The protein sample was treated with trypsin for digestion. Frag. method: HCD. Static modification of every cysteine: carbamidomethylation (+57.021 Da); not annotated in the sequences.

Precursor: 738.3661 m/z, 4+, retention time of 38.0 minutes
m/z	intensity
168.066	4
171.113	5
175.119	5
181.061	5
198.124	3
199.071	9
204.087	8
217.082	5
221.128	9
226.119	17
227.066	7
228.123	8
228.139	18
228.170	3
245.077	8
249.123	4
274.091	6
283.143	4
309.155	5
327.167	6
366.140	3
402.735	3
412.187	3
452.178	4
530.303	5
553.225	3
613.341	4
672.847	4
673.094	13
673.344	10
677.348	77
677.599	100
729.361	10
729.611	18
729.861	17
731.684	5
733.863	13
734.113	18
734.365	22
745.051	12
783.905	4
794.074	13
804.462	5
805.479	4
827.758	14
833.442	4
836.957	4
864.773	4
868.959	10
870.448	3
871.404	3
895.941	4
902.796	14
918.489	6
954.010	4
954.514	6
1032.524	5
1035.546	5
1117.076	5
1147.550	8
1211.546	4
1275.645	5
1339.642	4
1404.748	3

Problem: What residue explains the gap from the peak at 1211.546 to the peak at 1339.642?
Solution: The distance between the peaks is 128.096, which fits the residue mass of lysine (K), 128.095.

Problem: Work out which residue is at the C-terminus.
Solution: That is arginine (R).

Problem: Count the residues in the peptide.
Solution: 25 residues long.

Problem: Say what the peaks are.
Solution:
mz,ion
175.119,y1
530.303,y4
1211.546,y10
1339.642,y11
734.365,y12(2+)
783.905,y13(2+)
833.442,y14(2+)
868.959,y15(2+)
918.489,y16(2+)
954.010,y17(2+)
1035.546,y18(2+)
1117.076,y19(2+)
745.051,y19(3+)
794.074,y20(3+)
827.758,y21(3+)
902.796,y23(3+)
677.348,y23(4+)
245.077,b2
870.448,b15(2+)
613.341,y5-CH4SO
1032.524,y9-CH4SO
1147.550,y10-CH4SO
1275.645,y11-CH4SO
836.957,y15-CH4SO(2+)
227.066,b2-H2O
452.178,b4-H2O
553.225,b5-H2O
217.082,a2
733.863,precursor-H2O(4+)
734.113,precursor-NH3(4+)
171.113,int AV
198.124,int PQ-CO
221.128,int TF-CO
226.119,int PQ
228.170,int VK
249.123,int TF
309.155,int PQT-H2O
327.167,int PQT
412.187,int TFY
677.599,y23(4+)+i
954.514,y17(2+)+i

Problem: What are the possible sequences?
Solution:
- EDPQTFYYAVAVVKKDSGFQM(+15.99)NQLR (very high)